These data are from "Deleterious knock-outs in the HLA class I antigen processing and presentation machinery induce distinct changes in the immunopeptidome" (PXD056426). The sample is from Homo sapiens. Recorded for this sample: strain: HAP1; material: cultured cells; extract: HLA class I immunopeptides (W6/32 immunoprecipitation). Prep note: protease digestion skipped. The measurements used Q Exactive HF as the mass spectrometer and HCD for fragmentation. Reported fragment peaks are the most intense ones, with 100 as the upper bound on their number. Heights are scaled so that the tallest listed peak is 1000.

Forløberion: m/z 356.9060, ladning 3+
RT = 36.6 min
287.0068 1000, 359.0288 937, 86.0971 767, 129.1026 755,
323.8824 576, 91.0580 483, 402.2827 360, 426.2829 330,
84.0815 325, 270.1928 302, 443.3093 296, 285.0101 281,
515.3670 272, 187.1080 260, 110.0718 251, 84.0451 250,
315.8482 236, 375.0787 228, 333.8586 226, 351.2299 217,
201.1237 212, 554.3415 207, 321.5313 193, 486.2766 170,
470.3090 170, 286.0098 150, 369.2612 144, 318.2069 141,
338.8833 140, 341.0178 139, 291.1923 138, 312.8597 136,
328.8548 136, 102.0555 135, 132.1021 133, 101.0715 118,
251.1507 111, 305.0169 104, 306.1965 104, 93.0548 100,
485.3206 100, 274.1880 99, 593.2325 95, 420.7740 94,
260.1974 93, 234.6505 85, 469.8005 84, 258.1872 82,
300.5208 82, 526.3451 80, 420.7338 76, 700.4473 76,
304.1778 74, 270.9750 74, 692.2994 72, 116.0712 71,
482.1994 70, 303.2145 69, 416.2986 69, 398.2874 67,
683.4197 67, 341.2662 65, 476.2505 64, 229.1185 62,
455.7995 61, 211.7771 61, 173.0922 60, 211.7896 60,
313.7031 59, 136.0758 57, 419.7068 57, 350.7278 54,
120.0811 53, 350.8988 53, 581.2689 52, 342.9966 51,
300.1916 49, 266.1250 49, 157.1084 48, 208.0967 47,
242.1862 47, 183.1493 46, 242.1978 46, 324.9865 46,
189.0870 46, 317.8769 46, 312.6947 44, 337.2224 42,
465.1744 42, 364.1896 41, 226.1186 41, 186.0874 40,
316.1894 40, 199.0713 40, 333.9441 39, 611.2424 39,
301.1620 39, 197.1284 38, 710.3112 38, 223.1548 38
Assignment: RLVGQLKRV, confident
Calculated mass: 1067.6927 Da
Share of listed intensity explained: 27%
Source protein: 5'-deoxynucleotidase HDDC2 (HDDC2, Q7Z4H3)
Precursor neutral mass: 1067.696 Da
Residues the ladder does not order: R1-L2, R8-V9
Peak labels:
imm. Q-NH3	84.0451
imm. K-NH3	84.0815
imm. L/I	86.0971
imm. Q	101.0715
a2	242.1978
y4++	258.1872
b2	270.1928
y2	274.1880
y5-NH3++	313.7031
a3	341.2662
y6++	350.7278
p-H2O+++	350.8988
p-NH3+++	351.2299
b3	369.2612
a4	398.2874
y3	402.2827
b4	426.2829
y4	515.3670
a5	526.3451
b5	554.3415
y6-NH3	683.4197
y6	700.4473